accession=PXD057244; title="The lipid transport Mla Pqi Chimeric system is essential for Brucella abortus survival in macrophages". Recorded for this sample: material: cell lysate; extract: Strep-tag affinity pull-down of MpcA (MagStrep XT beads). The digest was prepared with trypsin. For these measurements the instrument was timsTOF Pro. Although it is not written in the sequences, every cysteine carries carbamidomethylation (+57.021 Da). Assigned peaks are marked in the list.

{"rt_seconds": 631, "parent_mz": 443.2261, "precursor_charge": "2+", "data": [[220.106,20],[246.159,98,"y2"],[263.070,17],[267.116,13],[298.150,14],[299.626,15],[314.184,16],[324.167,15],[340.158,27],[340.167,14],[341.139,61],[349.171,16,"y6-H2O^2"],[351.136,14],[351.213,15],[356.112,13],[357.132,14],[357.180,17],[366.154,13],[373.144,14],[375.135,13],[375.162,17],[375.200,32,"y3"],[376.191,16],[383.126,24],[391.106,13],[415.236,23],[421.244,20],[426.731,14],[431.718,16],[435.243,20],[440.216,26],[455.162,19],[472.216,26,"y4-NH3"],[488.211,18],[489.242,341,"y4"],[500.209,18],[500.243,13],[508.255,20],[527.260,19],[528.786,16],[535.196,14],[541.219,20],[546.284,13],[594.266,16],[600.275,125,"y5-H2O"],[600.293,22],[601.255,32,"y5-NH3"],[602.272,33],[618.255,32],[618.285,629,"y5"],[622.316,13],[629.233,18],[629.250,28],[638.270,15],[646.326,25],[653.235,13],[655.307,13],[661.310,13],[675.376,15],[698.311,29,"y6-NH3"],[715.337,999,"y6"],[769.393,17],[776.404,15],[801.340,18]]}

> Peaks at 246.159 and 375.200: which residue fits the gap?
Subtraction gives 129.041, which matches the residue mass of glutamate (E) (129.043).

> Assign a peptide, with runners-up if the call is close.
GIPENEAR, probability 99%